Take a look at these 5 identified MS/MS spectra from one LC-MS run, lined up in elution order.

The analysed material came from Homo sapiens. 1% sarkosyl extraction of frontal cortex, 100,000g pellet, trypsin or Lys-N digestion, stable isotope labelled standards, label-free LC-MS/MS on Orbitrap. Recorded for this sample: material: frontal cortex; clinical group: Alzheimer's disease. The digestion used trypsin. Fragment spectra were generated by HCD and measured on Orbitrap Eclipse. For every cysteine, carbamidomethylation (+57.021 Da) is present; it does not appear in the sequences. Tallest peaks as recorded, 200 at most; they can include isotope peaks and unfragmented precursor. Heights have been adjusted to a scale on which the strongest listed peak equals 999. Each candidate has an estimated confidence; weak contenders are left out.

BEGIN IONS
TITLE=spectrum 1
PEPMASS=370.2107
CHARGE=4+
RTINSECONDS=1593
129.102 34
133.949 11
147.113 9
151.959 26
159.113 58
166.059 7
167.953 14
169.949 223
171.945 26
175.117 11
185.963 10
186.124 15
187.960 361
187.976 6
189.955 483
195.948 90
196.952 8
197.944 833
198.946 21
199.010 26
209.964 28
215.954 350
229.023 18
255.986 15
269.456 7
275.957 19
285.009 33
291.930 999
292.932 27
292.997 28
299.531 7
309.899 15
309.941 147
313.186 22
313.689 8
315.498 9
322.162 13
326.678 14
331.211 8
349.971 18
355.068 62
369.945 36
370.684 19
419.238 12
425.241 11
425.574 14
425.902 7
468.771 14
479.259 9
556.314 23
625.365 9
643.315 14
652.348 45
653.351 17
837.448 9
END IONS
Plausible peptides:
  SVQNLVGKPSHGVR (prob. 90%)
Modified residues: none; Theoretical neutral mass: 1476.8161 Da; Mass error: -1.6 ppm; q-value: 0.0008; Residues whose order the peaks leave open: S1-L5, G7-K8, P9-H11, G12-V13
Fragment ions: 159.113 a2, 175.117 y1, 326.678 y6 2+, 331.211 y3, 419.238 y8 2+, 468.771 y9 2+, 652.348 y6, 653.351 y6 isotope

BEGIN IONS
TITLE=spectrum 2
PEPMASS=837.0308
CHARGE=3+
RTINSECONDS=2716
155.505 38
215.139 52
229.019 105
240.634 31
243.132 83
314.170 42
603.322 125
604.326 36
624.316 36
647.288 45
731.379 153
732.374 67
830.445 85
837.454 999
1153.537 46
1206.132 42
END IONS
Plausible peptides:
  LEAVTSNHDGGCDCYVQGSVANR (prob. 90%)
Modified residues: only the fixed ones; Theoretical neutral mass: 2508.0758 Da; Mass error: -2.1 ppm; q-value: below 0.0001; Residues whose order the peaks leave open: L1-E2, V4-D13, C14-Y15, G18-R23
Fragment ions: 215.139 a2, 243.132 b2, 314.170 b3, 603.322 y6, 604.326 y6 isotope, 731.379 y7, 830.445 y8, 1153.537 y10

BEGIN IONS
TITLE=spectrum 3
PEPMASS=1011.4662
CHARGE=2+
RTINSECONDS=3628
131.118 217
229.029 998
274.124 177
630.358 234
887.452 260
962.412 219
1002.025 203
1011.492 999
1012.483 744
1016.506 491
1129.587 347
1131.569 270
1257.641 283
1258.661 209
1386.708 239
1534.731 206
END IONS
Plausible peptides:
  LCSQM[Oxidation]EQLEQENQQLK (prob. 90%)
Modified residues: oxidation on M5; Theoretical neutral mass: 2020.9194 Da; Mass error: -0.8 ppm; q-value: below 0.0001; Residues whose order the peaks leave open: L1-C2, S3-M5, Q10-E11, N12-K16
Fragment ions: 274.124 b2, 630.358 y5, 887.452 y7, 1016.506 y8, 1129.587 y9, 1257.641 y10, 1386.708 y11

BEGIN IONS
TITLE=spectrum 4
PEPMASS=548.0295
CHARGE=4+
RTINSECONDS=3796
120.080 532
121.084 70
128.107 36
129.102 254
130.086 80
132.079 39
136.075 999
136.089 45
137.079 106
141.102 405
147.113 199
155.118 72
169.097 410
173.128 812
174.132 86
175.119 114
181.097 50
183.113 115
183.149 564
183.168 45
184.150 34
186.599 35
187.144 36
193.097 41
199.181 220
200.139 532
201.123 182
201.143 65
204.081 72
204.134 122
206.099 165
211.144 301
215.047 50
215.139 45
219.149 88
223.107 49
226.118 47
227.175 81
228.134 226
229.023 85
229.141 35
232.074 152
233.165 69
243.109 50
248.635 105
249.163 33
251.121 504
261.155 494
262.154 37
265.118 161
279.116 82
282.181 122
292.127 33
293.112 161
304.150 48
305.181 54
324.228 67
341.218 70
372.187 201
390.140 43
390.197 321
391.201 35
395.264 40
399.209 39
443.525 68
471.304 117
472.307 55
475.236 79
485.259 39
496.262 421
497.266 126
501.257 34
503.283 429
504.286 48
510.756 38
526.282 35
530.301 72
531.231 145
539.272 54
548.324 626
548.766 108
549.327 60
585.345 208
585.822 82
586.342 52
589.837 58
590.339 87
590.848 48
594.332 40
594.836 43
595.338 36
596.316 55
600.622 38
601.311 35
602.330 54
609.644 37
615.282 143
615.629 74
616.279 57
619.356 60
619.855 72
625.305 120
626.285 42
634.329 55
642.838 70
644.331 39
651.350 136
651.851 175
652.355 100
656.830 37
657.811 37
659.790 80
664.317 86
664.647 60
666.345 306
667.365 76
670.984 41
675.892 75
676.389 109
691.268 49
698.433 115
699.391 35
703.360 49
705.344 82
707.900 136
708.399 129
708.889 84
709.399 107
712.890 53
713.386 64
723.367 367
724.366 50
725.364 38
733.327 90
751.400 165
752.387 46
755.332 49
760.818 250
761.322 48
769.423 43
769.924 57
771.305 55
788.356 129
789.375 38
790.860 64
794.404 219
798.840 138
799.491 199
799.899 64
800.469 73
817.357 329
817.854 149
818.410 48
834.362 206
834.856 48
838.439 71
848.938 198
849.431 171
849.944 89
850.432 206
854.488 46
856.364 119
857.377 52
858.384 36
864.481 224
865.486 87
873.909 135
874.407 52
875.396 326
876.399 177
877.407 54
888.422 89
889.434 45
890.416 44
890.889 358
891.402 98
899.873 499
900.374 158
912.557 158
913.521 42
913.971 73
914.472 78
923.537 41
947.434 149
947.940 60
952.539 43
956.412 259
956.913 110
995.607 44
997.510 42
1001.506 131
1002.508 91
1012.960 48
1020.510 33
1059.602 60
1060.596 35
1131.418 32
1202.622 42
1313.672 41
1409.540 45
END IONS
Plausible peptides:
  SIYEVQRPDLISYEPHSR (prob. 90%)
Modified residues: none; Theoretical neutral mass: 2188.0913 Da; Mass error: -1.1 ppm; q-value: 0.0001; Residues whose order the peaks leave open: S1-I2, Y3-E4, V5-L10, S12-Y13
Fragment ions: 136.075 imm Y, 137.079 imm Y isotope, 173.128 a2, 174.132 a2 isotope, 175.119 y1, 183.113 b2-H2O, 201.123 b2, 248.635 y4 2+, 262.154 y2, 304.150 y5-H2O 2+, 399.209 y3, 496.262 y4, 497.266 y4 isotope, 601.311 b10 2+, 625.305 y5, 848.938 y14 2+, 875.396 y7, 876.399 y7 isotope, 877.407 y7 2nd isotope

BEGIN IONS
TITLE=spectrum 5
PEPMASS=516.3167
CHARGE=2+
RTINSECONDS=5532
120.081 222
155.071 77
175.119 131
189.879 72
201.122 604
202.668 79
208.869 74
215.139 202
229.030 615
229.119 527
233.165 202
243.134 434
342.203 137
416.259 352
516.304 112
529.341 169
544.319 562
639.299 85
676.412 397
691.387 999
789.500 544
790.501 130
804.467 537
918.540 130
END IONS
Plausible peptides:
  LELFLQLR (prob. 99%)
Modified residues: none; Theoretical neutral mass: 1030.6175 Da; Mass error: +1.3 ppm; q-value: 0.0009; Residues whose order the peaks leave open: Q6-L7
Fragment ions: 120.081 imm F, 175.119 y1, 215.139 a2, 243.134 b2, 416.259 y3, 529.341 y4, 676.412 y5, 789.500 y6, 790.501 y6 isotope, 918.540 y7
Likely co-fragmented peptide: DLLFQALGR, charge 2, m/z 516.79; its peaks: 229.119 b2, 342.203 b3, 544.319 y5, 691.387 y6, 804.467 y7